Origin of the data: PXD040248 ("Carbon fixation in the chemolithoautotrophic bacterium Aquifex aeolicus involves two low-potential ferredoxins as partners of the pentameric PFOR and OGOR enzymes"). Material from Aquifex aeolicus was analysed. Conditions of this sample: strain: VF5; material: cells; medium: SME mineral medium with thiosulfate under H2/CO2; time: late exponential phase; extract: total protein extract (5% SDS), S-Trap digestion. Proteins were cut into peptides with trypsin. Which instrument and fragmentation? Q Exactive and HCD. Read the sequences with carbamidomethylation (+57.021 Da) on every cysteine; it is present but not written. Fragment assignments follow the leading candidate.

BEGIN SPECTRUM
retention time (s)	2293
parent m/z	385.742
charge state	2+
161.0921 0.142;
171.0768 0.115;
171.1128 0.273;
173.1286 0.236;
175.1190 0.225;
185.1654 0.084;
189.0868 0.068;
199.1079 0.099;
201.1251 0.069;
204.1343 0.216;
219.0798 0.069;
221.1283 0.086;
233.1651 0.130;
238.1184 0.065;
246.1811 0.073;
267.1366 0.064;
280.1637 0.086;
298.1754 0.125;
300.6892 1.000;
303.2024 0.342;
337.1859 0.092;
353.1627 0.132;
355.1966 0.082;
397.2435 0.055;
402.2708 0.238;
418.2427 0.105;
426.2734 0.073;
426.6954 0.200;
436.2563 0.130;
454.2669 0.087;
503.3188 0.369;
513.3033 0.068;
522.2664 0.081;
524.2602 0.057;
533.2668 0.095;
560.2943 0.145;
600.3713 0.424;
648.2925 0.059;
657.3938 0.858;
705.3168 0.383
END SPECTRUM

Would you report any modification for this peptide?
None.

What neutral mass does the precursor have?
The m/z less the proton mass (1.00728), all multiplied by 2, is 769.469 Da.

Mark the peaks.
{"y2": 204.1343, "y3": 303.2024, "y4": 402.2708, "y5": 503.3188, "y6": 600.3713, "y6^2": 300.6892, "y7": 657.3938, "b2": 171.1128, "int(TV-28)": 173.1286, "int(PT)": 199.1079, "int(TV)": 201.1251, "int(PTV-18)": 280.1637, "int(PTV)": 298.1754, "int(GPTV)": 355.1966, "int(PTVV)": 397.2435, "int(PTVVG)": 454.2669}

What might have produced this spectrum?
LGPTVVGK
Confidence: confident

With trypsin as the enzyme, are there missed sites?
The peptide contains none.

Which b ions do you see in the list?
b2.